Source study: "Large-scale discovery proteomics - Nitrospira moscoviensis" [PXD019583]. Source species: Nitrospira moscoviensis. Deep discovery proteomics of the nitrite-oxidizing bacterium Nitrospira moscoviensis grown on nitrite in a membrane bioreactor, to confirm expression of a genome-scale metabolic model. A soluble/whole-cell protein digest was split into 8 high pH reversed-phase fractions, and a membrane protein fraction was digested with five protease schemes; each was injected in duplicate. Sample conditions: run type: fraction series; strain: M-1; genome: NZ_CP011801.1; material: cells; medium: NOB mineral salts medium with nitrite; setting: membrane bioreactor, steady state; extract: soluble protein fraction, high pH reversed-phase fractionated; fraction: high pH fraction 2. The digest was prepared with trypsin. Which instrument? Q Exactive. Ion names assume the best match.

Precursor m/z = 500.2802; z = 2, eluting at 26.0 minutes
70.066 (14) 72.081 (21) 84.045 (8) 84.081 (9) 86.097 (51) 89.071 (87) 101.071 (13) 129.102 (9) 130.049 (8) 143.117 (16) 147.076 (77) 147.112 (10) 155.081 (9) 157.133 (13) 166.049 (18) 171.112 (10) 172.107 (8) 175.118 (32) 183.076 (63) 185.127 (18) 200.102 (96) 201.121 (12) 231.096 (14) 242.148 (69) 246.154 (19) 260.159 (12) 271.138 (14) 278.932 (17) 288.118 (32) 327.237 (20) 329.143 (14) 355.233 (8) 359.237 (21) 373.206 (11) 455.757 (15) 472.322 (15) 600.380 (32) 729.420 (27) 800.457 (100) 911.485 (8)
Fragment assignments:
175.118	y1+
246.154	y2+
359.237	y3+
472.322	y4+
600.380	y5+
729.420	y6+
800.457	y7+
200.102	b2+
271.138	b3+
911.485	y8-NH3+
455.757	y8-H2O++
183.076	b2-NH3+
172.107	a2+
157.133	internal-LA-CO
185.127	internal-LA
242.148	internal-QI
329.143	internal-QAE
355.233	internal-QIL
84.045	imm(E-H2O)
86.097	imm(L/I)
101.071	imm(Q)
Potential peptides:
* AQAEQILAR [99%]
Modifications: none
Formula: C42H74N14O14
Calculated mass: 998.5509 Da
Precursor mass error: -5.0 ppm
Bond coverage: 7 of 8
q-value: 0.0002
Protein: Glycine dehydrogenase (decarboxylating) (gcvP, A0A0K2G6R6)
Taxon: Nitrospira moscoviensis
Neutral mass: 998.546 Da